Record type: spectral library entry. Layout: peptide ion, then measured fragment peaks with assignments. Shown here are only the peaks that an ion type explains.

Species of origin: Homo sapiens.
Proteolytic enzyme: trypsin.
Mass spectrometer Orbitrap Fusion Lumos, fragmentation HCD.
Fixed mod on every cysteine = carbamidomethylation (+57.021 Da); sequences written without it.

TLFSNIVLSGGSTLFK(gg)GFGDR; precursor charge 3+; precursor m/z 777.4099
187.144 (999) a2 | 1442.696 (600) y13 | 940.468 (485) y7 | 215.139 (432) b2 | 551.258 (412) y5 | 1555.781 (363) y14 | 1355.672 (317) y12 | 827.931 (284) y15²⁺ | 1154.593 (230) y9 | 793.401 (219) y6
315.166 (175) int(SNI) | 722.358 (171) y13²⁺ iso1 | 771.410 (167) precursor-H2O³⁺ | 175.119 (152) y1 | 349.149 (152) int(FSN) | 678.332 (147) y12²⁺ | 721.861 (133) y13²⁺ | 261.159 (121) int(LF) | 347.167 (119) y3 | 233.164 (118) int(LF-CO)
ID confidence: 99%